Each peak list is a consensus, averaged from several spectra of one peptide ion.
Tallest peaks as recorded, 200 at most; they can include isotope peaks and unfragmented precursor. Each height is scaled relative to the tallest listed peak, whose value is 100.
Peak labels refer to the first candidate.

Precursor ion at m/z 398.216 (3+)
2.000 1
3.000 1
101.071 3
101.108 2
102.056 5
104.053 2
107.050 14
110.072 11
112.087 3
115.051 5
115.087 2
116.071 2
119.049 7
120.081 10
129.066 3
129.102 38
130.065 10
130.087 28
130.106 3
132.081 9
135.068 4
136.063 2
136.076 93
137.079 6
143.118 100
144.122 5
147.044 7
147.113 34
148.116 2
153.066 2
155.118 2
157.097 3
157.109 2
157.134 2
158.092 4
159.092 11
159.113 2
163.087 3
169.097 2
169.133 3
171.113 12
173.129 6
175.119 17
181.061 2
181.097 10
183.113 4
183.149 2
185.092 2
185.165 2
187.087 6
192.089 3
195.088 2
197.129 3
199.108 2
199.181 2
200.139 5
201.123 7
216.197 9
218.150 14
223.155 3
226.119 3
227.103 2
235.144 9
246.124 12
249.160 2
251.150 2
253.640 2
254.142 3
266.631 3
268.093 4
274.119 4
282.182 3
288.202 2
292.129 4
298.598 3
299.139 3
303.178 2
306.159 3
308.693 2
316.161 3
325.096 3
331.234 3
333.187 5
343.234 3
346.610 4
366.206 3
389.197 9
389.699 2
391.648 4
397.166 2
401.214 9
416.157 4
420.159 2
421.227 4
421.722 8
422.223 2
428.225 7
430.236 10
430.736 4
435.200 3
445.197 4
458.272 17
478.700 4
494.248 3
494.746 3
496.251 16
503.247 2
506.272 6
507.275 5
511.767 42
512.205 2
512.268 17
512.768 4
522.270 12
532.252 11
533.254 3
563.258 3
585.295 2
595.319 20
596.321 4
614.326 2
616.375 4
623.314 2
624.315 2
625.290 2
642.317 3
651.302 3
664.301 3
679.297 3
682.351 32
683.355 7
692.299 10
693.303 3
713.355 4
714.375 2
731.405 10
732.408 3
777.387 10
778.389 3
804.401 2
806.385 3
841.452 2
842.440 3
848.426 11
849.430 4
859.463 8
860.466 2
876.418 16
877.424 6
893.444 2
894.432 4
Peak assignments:
  101.071 Q immonium
  101.108 K immonium
  102.056 E immonium
  112.087 R-NH3 immonium
  129.102 y1-H2O
  130.087 y1-NH3
  130.106 y1-H2O iso1
  136.076 Y immonium
  137.079 Y immonium iso1
  143.118 a2
  144.122 a2 iso1
  147.113 y1
  148.116 y1 iso1
  171.113 b2
  200.139 y2-H2O
  201.123 y2-NH3
  218.150 y2
  292.129 internal-YQ
  308.693 y5++
  331.234 y3
  366.206 y6++
  421.227 y7-H2O++
  421.722 y7-NH3++
  422.223 y7-NH3++ iso1
  430.236 y7++
  430.736 y7++ iso1
  511.767 y8++
  512.268 y8++ iso1
  512.768 y8++ iso2
  563.258 internal-YQDR
  616.375 y5
  714.375 y6-NH3
  731.405 y6
  732.408 y6 iso1
  841.452 y7-H2O
  842.440 y7-NH3
  859.463 y7
  860.466 y7 iso1
Match: GLYQDRELAK
Estimated confidence: almost certain
Formula: C52H85N15O17
Calculated mass: 1191.6248 Da
Share of listed intensity explained: 47%
Cleavages seen: 7 of 9
Protein: 4-alpha-glucanotransferase (malQ, P15977)
Stretches of unproven order: G1-L2, R6-E7

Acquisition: The sample material stems from Escherichia coli. Tandem mass spectra were obtained by HCD.